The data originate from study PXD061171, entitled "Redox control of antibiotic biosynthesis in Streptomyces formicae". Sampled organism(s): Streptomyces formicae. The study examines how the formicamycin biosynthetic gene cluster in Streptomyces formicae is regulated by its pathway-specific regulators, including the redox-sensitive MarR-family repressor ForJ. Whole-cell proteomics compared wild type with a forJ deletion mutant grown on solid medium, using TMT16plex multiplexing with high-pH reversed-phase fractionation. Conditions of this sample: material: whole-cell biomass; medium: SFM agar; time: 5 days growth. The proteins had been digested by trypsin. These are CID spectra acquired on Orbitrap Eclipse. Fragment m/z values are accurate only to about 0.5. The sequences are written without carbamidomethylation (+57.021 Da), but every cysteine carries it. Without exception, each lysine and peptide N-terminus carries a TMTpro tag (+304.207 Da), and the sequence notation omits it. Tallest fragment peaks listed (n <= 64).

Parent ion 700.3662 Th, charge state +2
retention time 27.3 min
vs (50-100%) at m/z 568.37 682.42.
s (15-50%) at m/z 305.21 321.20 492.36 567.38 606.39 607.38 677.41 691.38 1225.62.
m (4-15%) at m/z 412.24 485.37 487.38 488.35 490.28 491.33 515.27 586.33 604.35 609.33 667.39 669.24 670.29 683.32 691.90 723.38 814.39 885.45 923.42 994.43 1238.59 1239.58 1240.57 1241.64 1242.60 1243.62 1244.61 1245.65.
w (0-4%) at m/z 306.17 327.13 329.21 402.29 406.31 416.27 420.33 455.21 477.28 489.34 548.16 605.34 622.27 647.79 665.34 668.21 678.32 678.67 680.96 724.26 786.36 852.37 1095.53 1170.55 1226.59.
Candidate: TAAEHAPAGDR
Posterior probability: 0.99
Other contenders: n/a
Modifications: only the fixed ones | Explained intensity: 20% | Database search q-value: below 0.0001 | From protein: NYN domain-containing protein (KY5_2040c, A0A291Q689) | Residues: 397-407 | Species: Streptomyces formicae | Measured neutral mass: 1398.718 Da | Stretches of unproven order: P7-D10
Fragment assignments: y5 at 515.27, y6 at 586.33, y7 at 723.38, y8 at 852.37, y9 at 923.42, y10 at 994.43, b1 at 406.31, b2 at 477.28, b4 at 677.41, b5 at 814.39, b6 at 885.45, b10 at 1225.62, y3-18 at 329.21, p-18^2 at 691.38, b4+i at 678.32, y7+i at 724.26, b10+i at 1226.59